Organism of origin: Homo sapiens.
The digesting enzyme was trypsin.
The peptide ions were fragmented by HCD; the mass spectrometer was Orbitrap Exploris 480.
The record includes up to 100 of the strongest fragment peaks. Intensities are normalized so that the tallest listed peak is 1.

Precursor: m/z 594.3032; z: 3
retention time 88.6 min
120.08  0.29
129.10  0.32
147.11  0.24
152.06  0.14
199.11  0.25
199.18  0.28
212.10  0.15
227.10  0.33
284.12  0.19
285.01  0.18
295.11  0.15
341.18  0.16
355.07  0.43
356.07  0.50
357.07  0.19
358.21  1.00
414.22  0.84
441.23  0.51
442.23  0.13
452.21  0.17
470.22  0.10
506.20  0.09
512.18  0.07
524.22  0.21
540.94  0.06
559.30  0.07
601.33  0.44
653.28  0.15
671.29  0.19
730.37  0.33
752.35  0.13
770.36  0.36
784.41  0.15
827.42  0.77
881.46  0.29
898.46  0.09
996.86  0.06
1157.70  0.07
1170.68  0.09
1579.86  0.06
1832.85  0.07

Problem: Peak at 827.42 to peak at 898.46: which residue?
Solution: Delta = 71.04; match: alanine (A) (residue mass 71.04).

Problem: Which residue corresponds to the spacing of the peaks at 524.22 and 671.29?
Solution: With a residue mass of 147.07, phenylalanine (F) matches the gap of 147.07.

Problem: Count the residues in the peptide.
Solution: Residue count: 16.

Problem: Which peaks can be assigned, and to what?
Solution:
mz,ion
147.11,y1 +K
358.21,y3 +PN
601.33,y6 +GSV
730.37,y7 +E
827.42,y8 +P
414.22,y8(2+)
898.46,y9 +A
295.11,b2 +FM[+15.9949]
524.22,b4 +QT
671.29,b5 +F
770.36,b6 +V
129.10,y1-H2O
341.18,y3-NH3
506.20,b4-H2O
653.28,b5-H2O
752.35,b6-H2O
199.11,int. PE-CO
212.10,int. PN
227.10,int. PE
284.12,int. PEG
470.22,int. PEGSV
120.08,imm F

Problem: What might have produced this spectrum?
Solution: FM[+15.9949]QTFVLAPEGSVPNK
Confidence in the match: 99%

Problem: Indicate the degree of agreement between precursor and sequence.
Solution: The calculated m/z is 594.3028, so the error is +0.7 ppm.

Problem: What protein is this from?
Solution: Ras GTPase-activating protein-binding protein 2 (G3BP2, Q9UN86), residues 108 to 123.

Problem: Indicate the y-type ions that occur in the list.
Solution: y1, y3, y6, y7, y8 and y9.

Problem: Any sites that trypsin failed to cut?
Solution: It has none.